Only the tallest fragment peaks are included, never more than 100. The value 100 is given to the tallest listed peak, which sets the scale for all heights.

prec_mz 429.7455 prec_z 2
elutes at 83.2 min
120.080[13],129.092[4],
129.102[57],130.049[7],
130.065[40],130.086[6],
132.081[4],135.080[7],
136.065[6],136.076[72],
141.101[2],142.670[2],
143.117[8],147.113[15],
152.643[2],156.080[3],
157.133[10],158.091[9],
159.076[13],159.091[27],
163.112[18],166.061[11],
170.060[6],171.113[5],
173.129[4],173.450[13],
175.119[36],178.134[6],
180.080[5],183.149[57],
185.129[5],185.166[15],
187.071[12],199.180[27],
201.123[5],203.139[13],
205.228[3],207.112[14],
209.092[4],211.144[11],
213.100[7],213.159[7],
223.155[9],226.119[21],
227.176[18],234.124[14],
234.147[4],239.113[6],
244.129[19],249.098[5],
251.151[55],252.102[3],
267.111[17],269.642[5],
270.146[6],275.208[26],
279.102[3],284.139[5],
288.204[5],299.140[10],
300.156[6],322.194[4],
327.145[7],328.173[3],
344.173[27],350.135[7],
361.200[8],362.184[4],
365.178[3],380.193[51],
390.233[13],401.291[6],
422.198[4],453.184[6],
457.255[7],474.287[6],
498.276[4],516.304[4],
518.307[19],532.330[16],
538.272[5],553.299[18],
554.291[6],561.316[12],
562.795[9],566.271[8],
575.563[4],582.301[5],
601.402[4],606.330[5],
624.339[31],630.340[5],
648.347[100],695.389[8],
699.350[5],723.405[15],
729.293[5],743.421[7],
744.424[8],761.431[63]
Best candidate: PLSSLWR (confidence 0.99)
Modifications: none
Calculated mass: 857.4759 Da
Mass error: +0.6 ppm
Share of listed intensity explained: 28%
Protein's organism: Homo sapiens
Order not shown by the fragments: none
Annotation:
158.091 → y1-NH3
159.091 → imm(W)
175.119 → y1
183.149 → a2
211.144 → b2
344.173 → y2-NH3
361.200 → y2
457.255 → y3-NH3
474.287 → y3
561.316 → y4
630.340 → y5-H2O
648.347 → y5
743.421 → y6-H2O
761.431 → y6

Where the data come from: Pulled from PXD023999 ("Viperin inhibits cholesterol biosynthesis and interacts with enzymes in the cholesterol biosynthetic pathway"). The sample was sourced from Homo sapiens. The study asks how the antiviral protein viperin affects cholesterol biosynthesis and which proteins it binds. FLAG-tagged viperin or empty vector was expressed in HEK293T cells, and anti-FLAG immunoprecipitates were analysed by label-free proteomics in triplicate to define the viperin interactome. Peptides were produced with trypsin as the protease. The spectra come from Orbitrap Fusion, and fragmentation was by HCD.